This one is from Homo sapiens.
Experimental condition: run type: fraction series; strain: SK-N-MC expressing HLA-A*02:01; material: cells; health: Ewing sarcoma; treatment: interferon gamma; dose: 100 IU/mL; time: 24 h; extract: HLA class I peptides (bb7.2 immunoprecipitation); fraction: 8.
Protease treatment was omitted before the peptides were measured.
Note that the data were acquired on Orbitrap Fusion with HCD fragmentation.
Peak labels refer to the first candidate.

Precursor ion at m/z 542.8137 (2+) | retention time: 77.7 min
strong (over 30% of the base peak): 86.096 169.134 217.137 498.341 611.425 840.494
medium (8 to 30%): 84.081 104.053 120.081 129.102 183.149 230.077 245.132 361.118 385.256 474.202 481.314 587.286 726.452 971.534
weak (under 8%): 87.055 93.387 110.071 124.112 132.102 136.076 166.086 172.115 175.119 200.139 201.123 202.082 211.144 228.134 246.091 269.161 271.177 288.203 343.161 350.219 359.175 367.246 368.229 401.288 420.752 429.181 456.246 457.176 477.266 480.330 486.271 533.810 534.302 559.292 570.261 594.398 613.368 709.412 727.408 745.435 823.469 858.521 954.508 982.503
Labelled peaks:
* 498.341 = y4
* 840.494 = y7
* 86.096 = imm. L/I
* 217.137 = a2
* 611.425 = y5
* 971.534 = y8
* 245.132 = b2
* 587.286 = b5
* 726.452 = y6
* 474.202 = b4
* 104.053 = imm. M
* 481.314 = y4-NH3
* 361.118 = int MND
* 183.149 = int IP-CO
* 230.077 = int ND
* 288.203 = y2
* 211.144 = int IP
* 559.292 = a5
* 359.175 = b3
* 534.302 = parent-NH3(2+)
* 486.271 = y8(2+)
* 343.161 = int NDI
* 271.177 = y2-NH3
* 246.091 = int MN
* 823.469 = y7-NH3
* 477.266 = b8(2+)
* 132.102 = y1
* 954.508 = y8-NH3
* 367.246 = int PIR
* 420.752 = y7(2+)
* 570.261 = b5-NH3
* 87.055 = imm. N
* 401.288 = y3
* 480.330 = y4-H2O
* 533.810 = parent-H2O(2+)
* 594.398 = y5-NH3
* 202.082 = int ND-CO
* 457.176 = b4-NH3
Sequence: IMNDIPIRL
Confidence in the match: 99%
Formula: C48H85N13O13S
Theoretical neutral mass: 1083.6111 Da
Bonds covered: 8 of 8
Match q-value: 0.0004
Order not fixed by the main ion series: none